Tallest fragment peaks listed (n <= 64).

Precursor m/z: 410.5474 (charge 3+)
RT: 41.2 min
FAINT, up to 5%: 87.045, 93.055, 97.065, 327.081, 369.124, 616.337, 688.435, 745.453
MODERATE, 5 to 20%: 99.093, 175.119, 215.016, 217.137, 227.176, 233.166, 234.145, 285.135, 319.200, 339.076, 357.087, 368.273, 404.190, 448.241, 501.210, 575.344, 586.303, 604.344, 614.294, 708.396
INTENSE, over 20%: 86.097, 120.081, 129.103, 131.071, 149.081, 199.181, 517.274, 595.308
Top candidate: FHTDIVLNDR - confident, 99%
Modifications: none
Chemical formula: C54H84N16O17
Bonds covered: 6 of 9
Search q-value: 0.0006
From protein: 26S proteasome regulatory subunit p55, putative (PF3D7_1017900, Q8IJM0)
Protein positions: 256-265
Taxon: Plasmodium falciparum
Precursor neutral mass: 1228.620 Da
Fragment annotation: y1 = 175.119; y3 = 404.190; y4 = 517.274; y5 = 616.337; b2 = 285.135; b4 = 501.210; b5 = 614.294; a5 = 586.303; imm(L/I) = 86.097; imm(F) = 120.081

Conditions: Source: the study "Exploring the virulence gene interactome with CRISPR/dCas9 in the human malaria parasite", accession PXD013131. The sample derives from Plasmodium falciparum 3D7. Recorded for this sample: strain: 3D7. Enzyme: trypsin. Spectra from Q Exactive HF-X, fragmentation method HCD.